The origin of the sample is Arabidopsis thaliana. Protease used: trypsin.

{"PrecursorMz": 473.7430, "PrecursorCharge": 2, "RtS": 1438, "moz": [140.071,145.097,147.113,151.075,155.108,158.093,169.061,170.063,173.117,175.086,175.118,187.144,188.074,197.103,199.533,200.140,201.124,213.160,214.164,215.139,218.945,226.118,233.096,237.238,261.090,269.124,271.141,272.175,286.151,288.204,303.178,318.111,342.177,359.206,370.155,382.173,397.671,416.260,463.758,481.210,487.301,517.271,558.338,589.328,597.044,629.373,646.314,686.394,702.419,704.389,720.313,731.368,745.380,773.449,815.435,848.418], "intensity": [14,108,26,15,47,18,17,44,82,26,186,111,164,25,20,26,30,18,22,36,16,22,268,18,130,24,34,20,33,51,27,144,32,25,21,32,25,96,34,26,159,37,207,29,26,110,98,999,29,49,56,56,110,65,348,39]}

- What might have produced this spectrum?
  MEGAAAIQR (near certain)

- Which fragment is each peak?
  y_1-NH3 158.093
y_1 175.118
a_2 233.096
b_2 261.090
int GAAA 271.141
y_2-NH3 286.151
y_2 303.178
b_3 318.111
y_3 416.260
y_4 487.301
y_5 558.338
y_6 629.373
y_7 686.394
y_8 815.435

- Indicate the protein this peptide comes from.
  Nucleic acid-binding protein (MGN6.19, F4JXC2), residues 335 to 343 (other genes whose proteins hold it: 3).

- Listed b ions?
  b2 and b3.